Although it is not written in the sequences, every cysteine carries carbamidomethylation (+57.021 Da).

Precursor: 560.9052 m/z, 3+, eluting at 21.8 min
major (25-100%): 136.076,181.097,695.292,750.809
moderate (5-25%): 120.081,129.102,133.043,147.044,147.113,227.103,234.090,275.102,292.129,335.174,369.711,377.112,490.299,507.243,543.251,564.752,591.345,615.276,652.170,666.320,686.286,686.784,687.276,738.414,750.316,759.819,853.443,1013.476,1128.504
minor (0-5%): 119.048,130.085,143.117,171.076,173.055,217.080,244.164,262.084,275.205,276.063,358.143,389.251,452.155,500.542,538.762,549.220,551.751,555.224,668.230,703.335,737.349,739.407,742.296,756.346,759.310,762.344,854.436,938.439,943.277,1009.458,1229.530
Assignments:
147.113	y1
275.205	y2
389.251	y3
490.299	y4
591.345	y5
738.414	y6
369.711	y6++
853.443	y7
1013.476	y8
507.243	y8++
1128.504	y9
564.752	y9++
1229.530	y10
615.276	y10++
695.292	y11++
759.310	y12++
292.129	b2
452.155	b3
668.230	b5
943.277	b7
129.102	y1-H2O
130.085	y1-NH3
686.286	y11-H2O++
686.784	y11-NH3++
750.316	y12-H2O++
750.809	y12-NH3++
275.102	b2-NH3
555.224	p-NH3+++
217.080	int(TD)
234.090	int(CT-CO)
262.084	int(CT)
276.063	int(DC)
377.112	int(CTD)
120.081	Imm-F
133.043	Imm-C(cam)
136.076	Imm-Y
759.819	y12++ M+1
First choice: YQCTDCDFTTNKK
Conf.: confident
PTMs: only the fixed ones; Molecular formula: C69H105N19O26S2; Theoretical neutral mass: 1679.6920 Da; Error: +1.1 ppm; Bond coverage: 12 of 12; Organism: Homo sapiens

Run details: The sample was obtained from Homo sapiens. Experimental condition: strain: U2OS; treatment: untreated; time: 0 h; extract: His10-SUMO-2 conjugate purification (denaturing). Peptides were produced with trypsin as the protease. The experiment used HCD for fragmentation.